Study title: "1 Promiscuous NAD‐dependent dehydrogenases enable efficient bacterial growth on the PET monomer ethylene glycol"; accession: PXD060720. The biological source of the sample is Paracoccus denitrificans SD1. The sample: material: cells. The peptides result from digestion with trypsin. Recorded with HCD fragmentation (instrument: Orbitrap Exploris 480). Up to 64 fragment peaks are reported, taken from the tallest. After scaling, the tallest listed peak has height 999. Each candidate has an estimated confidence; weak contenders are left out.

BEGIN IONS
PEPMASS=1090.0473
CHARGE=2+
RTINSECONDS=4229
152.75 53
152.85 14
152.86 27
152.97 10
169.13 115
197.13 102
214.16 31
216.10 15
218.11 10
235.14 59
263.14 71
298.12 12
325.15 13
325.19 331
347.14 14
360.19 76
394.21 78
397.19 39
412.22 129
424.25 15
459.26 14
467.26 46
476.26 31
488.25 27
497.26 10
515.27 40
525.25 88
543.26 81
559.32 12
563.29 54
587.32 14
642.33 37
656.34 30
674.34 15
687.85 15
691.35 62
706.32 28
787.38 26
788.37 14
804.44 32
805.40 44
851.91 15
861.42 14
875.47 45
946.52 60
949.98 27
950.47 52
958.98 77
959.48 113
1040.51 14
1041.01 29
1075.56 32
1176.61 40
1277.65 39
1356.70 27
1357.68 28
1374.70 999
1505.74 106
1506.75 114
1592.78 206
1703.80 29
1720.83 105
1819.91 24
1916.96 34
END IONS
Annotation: y4 at 476.26 | y5 at 563.29 | y6 at 691.35 | y7 at 804.44 | y8 at 875.47 | y9 at 946.52 | y10 at 1075.56 | y11 at 1176.61 | y12 at 1277.65 | y13 at 1374.70 | y13++ at 687.85 | y14 at 1505.74 | y15 at 1592.78 | y16 at 1720.83 | y17 at 1819.91 | y18 at 1916.96 | y18++ at 958.98 | y19++ at 1040.51 | b2 at 263.14 | b3 at 360.19 | b4 at 459.26 | b5 at 587.32 | b6 at 674.34 | b7 at 805.40 | y13-H2O at 1356.70 | y13-NH3 at 1357.68 | y16-H2O++ at 851.91 | y18-H2O++ at 949.98 | y18-NH3++ at 950.47 | b6-H2O at 656.34 | b7-H2O at 787.38 | b7-NH3 at 788.37 | a2 at 235.14 | a5 at 559.32 | internal PV-CO at 169.13 | internal PV at 197.13 | internal QS at 216.10 | internal PVQ at 325.19 | internal QSM at 347.14 | internal PVQS at 412.22 | internal YPVQ at 488.25 | internal PVQSM at 543.26 | y18++ M+1 at 959.48 | y19++ M+1 at 1041.01 | y14 M+1 at 1506.75
What it could be: {"VYPVQSMPTTEAAIQSGPFR": "almost certain, 99%"}
Modified residues: none | Calculated monoisotopic mass: 2178.0779 Da | Precursor mass error: +1.0 ppm | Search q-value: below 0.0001 | Source protein: Cytochrome c-type biogenesis protein CcmF (Pden_3977, A1B949) | Position in protein: 569-588 | Taxon: Paracoccus denitrificans | Neutral mass: 2178.080 Da